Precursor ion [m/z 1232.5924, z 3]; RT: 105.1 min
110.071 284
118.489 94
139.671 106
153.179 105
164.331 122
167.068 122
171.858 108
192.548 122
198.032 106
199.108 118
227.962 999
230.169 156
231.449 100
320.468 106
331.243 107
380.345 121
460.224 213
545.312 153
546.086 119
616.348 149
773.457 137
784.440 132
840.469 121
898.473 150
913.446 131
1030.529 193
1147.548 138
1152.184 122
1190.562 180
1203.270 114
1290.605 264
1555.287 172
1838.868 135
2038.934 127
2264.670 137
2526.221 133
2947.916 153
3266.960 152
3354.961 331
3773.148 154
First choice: [TMT6plex]-LSDAPANC[Carbamidomethyl]MTPTMFAQAAVDALC[Carbamidomethyl]PC[Carbamidomethyl]GITVEVR (0.90)
Protein's organism: Drosophila melanogaster | Residues the ladder does not order: L1-D3, P5-A6, C8-T10, P11-L22, P24-C25, G26-R32
Fragment assignments:
230.169: tag ion
545.312: b3
616.348: b4
773.457: y7
784.440: b6
898.473: b7
1030.529: y9
1190.562: y10
1290.605: b10

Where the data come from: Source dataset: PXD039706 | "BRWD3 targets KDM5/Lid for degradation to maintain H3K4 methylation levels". This sample is of Drosophila melanogaster origin. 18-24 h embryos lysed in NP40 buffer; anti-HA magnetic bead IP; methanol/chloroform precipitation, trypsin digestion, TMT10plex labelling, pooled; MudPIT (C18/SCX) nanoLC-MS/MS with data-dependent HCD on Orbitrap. Sample conditions: material: embryos; time: 18-24 h after egg laying; extract: anti-HA immunoprecipitation; mixed conditions: BRWD3-HA IP and Oregon-R control IP, 3 replicates each. Cleavage enzyme: trypsin. Instrument: Orbitrap Fusion (fragmentation by HCD).